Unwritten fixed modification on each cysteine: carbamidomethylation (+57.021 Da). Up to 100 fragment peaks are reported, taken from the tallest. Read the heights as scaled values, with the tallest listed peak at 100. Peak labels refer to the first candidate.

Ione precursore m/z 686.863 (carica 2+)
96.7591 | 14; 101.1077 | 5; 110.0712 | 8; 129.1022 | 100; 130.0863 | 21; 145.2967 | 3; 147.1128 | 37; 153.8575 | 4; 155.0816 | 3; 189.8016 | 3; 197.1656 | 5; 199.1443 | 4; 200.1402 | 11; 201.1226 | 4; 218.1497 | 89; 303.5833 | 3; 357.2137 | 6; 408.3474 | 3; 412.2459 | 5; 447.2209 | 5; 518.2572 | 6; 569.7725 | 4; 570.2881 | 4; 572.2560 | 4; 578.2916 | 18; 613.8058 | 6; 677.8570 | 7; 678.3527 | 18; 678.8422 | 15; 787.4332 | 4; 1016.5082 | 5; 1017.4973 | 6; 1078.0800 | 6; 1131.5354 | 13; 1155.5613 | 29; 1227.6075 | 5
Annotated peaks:
| m/z | ion |
|---|---|
| 147.1128 | y1 +K |
| 218.1497 | y2 +A |
| 447.2209 | y4 +ND |
| 518.2572 | y5 +A |
| 787.4332 | y7 +RL |
| 1016.5082 | y9 +ND |
| 1131.5354 | y10 +D |
| 357.2137 | b3 +KID |
| 1155.5613 | b10 |
| 578.2916 | b10²⁺ |
| 613.8058 | b11²⁺ +A |
| 129.1022 | y1-H2O |
| 130.0863 | y1-NH3 |
| 200.1402 | y2-H2O |
| 201.1226 | y2-NH3 |
| 1227.6075 | y11-NH3 |
| 569.7725 | b10-NH3²⁺ |
| 101.1077 | a1 |
| 677.8570 | p-H2O²⁺ |
| 678.3527 | p-NH3²⁺ |
ID: KIDNDRLANDAK
ID confidence: 99%
Also possible: nothing close
Chemical formula: C56H97N19O21
Theoretical neutral mass: 1371.7106 Da
Explained intensity: 81%
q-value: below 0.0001
Protein: Reticulocalbin-3 (TRIADDRAFT_37183, B3RNM3)
Residues: 108-119
Measured neutral mass: 1371.711 Da
Residues whose order the peaks leave open: K1-I2, N4-D5, R6-L7, N9-D10

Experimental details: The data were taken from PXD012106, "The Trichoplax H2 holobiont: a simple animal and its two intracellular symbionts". The sample comes from Trichoplax sp. H2. Conditions of this sample: material: whole animals. Cleavage enzyme: trypsin. The fragmentation method was HCD, and the measurements were made on Q Exactive.